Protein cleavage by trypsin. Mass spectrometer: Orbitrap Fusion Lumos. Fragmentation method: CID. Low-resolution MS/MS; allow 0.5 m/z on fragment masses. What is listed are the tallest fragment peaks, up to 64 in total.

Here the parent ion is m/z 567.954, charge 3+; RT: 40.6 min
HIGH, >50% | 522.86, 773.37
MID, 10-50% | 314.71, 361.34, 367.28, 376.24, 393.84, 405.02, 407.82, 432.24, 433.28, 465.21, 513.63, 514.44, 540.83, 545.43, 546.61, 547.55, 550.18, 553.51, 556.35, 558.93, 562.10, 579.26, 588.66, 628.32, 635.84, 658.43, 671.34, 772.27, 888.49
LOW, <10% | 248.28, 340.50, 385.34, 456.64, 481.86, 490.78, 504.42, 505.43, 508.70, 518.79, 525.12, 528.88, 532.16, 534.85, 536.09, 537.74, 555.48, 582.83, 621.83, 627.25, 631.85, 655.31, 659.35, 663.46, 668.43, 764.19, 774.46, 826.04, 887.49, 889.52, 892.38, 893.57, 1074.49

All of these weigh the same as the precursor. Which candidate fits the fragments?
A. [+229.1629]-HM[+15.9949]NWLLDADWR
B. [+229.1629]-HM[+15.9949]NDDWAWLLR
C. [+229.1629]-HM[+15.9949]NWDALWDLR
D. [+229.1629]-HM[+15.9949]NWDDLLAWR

D.

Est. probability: 0.99
Matched peaks:
522.86	b6++
773.37	y6+
545.43	y4+
432.24	y3+
562.10	parent-H2O+++
465.21	b5++
579.26	b7++
888.49	y7+
658.43	y5+
635.84	b8++
407.82	b4++
314.71	b3++
628.32	b3+
367.28	b1+
361.34	y2+
671.34	b9++
433.28	y3+ 13C
668.43	y10++
537.74	y8++
774.46	y6+ 13C
889.52	y7+ 13C
1074.49	y8+
528.88	y8-H2O++